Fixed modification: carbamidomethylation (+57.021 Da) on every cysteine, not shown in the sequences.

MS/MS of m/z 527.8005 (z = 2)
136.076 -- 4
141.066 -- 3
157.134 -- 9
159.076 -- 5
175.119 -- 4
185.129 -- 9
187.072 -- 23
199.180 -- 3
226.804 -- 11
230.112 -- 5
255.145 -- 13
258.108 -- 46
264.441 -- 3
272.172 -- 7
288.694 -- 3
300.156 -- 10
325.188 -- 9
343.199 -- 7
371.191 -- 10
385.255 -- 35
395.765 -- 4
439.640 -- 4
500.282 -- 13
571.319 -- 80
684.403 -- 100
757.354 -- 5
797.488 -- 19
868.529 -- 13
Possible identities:
- ADALLADLPR [99%]
Modifications: none; Error: +4.3 ppm; Bonds covered: 8 of 9
Ion assignments: int. AL-28 157.134, a2 159.076, y1 175.119, int. AL 185.129, b2 187.072, a3 230.112, y2-17 255.145, b3 258.108, y2 272.172, int. DAL 300.156, a4 343.199, b4 371.191, y3 385.255, y4 500.282, y5 571.319, y6 684.403, y7 797.488, y8 868.529

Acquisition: Digestion enzyme: trypsin. MS instrument: Orbitrap Exploris 240.